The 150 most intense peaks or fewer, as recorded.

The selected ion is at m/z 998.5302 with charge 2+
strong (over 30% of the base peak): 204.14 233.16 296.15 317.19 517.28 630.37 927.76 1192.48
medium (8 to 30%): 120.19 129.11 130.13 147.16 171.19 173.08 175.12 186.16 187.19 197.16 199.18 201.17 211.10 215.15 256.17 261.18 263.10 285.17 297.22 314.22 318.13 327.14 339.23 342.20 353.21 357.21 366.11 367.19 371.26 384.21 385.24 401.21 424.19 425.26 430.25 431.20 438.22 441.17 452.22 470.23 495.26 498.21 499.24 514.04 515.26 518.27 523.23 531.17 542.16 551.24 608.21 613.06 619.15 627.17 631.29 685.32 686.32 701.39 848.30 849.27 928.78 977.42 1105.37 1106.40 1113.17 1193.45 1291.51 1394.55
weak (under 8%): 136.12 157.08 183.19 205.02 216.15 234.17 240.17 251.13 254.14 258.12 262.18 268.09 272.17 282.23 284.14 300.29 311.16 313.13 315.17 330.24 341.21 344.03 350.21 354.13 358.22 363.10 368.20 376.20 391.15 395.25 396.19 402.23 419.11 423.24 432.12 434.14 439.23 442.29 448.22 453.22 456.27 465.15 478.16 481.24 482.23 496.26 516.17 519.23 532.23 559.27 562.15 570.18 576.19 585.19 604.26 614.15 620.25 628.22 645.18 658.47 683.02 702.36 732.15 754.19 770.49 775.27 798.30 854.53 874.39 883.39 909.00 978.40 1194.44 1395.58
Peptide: ITVVGVGQVGMACAIS[Phospho]ILGK - very likely, 85%; alternatively IT[Phospho]VVGVGQVGMACAISILGK - long shot, 5%
The site of the modification is ambiguous.
Molecular formula: C84H151N22O27PS2 | Theoretical neutral mass: 1995.0298 Da | Matched intensity: 24% | Species: Mus musculus | Neutral mass: 1995.046 Da | Stretches of unproven order: I1-T2, V4-G5, V6-S16
Peak labels (first sequence): 204.14 [y(2)], 317.19 [y(3)], 296.15 [b(3)-H2O], 197.16 [b(2)-H2O], 129.11 [y(1)-H2O], 430.25 [y(4)], 147.16 [y(1)], 215.15 [b(2)], 187.19 [a(2)], 452.22 [b(5)-H2O], 314.22 [b(3)], 186.16 [y(2)-H2O], 385.24 [a(4)], 470.23 [b(5)], 300.29 [y(3)-NH3], 453.22 [b(5)-H2O iso1], 395.25 [b(4)-H2O]

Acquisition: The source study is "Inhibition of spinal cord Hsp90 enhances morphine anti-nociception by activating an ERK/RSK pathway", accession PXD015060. The analysed material came from Mus musculus. Conditions of this sample: material: spinal cord lysate; extract: SDS-PAGE gel slice, in-gel trypsin digest. Run on Orbitrap Fusion Lumos. MS2 resolution: low (0.5 m/z tolerance).